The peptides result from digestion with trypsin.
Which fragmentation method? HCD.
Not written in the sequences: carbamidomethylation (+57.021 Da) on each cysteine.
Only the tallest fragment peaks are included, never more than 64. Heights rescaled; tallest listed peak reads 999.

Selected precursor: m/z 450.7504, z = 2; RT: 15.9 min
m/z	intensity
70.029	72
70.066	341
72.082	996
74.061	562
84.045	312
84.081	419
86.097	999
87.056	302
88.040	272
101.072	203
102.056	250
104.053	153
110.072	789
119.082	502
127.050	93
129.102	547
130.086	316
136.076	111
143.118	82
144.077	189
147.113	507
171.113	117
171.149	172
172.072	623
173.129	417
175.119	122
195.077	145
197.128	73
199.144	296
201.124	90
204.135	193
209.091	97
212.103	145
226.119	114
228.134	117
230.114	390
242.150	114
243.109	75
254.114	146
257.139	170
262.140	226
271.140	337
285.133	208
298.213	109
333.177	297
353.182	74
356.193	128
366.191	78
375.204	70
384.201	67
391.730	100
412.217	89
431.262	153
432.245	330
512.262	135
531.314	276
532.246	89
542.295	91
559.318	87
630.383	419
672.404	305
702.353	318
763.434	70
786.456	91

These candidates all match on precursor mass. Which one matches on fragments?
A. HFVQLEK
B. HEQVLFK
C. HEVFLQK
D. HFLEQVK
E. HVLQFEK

Candidate A, HFVQLEK. The matched b and y ions number 5 for A, 2 for B, 2 for C, 3 for D and 2 for E.

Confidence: 0.99
Labelled peaks: imm(V) 72.082 | imm(E-H2O) 84.045 | imm(K-NH3) 84.081 | imm(L/I) 86.097 | imm(Q) 101.072 | imm(E) 102.056 | imm(H) 110.072 | y1-H2O+ 129.102 | y1-NH3+ 130.086 | y1+ 147.113 | a2+ 257.139 | b2+ 285.133 | b3-H2O+ 366.191 | int(FVQ) 375.204 | b3+ 384.201 | b4+ 512.262 | y6+ 763.434
Likely interfering peptide: NGVVVVADK, 2+, precursor 450.76. Ions: b2+ 172.072 | y2+ 262.140 | b3+ 271.140 | y3+ 333.177 | y4+ 432.245 | y5+ 531.314 | y6+ 630.383